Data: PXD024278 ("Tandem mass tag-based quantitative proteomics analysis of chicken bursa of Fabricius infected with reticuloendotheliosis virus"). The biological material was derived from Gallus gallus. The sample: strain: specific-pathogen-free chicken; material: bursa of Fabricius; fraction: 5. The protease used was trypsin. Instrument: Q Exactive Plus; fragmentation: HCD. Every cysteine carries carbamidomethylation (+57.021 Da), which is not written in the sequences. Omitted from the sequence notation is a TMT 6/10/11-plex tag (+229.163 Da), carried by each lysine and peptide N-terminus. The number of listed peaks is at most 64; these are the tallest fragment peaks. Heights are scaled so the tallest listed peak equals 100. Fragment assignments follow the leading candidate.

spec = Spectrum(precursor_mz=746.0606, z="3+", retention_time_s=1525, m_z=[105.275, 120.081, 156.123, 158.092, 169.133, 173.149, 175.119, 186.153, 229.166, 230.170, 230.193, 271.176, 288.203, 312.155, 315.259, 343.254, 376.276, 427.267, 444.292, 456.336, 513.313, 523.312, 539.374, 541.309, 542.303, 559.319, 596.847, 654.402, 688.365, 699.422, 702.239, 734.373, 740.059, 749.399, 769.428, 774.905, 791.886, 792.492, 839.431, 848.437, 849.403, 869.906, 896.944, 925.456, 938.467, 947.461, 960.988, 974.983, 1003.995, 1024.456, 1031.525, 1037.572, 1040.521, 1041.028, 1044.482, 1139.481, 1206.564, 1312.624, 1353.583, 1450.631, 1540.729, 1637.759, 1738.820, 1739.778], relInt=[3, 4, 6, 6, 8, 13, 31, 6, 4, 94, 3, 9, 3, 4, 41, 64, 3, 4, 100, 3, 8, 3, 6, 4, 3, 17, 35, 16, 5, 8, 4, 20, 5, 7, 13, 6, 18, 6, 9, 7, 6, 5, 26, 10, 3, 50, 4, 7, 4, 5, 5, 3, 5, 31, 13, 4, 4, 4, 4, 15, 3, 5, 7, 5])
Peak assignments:
| m/z | ion |
|---|---|
| 175.119 | y_1 +R |
| 288.203 | y_2 +I |
| 444.292 | y_4 +GV |
| 559.319 | y_5 +N[Deamidated] |
| 688.365 | y_6 +E |
| 523.312 | y_7²⁺ +K |
| 596.847 | y_8²⁺ +F |
| 734.373 | y_10²⁺ +CD |
| 791.886 | y_11²⁺ +D |
| 849.403 | y_12²⁺ +D |
| 947.461 | y_14²⁺ +PV |
| 343.254 | b_1 +L |
| 539.374 | b_3 +PV |
| 654.402 | b_4 +D |
| 769.428 | b_5 +D |
| 1044.482 | b_7 +CD |
| 774.905 | b_9²⁺ +FK |
| 839.431 | b_10²⁺ +E |
| 896.944 | b_11²⁺ +N[Deamidated] |
| 925.456 | b_12²⁺ +G |
| 974.983 | b_13²⁺ +V |
| 1031.525 | b_14²⁺ +I |
| 158.092 | y_1-NH3 |
| 271.176 | y_2-NH3 |
| 427.267 | y_4-NH3 |
| 315.259 | a_1 |
| 740.059 | precursor-H2O³⁺ |
| 312.155 | internal PVD |
| 702.239 | internal PVDDCD |
| 749.399 | internal DFKE |
| 120.081 | imm F |
| 230.170 | intact tag |
Proposed peptide: LPVDDCDFKEN[Deamidated]GVIR
Confidence: very strong, 99%
Competing matches: none
Modified residues: deamidation on N11
Chemical formula: C92[13C]8H160N22[15N]2O31S
Theoretical neutral mass: 2235.1611 Da
Error: -0.5 ppm
Intensity explained: 77%
Backbone bonds with an ion: 12 of 14
Neutral mass: 2235.160 Da
Order taken from the database: P2-V3, C6-D7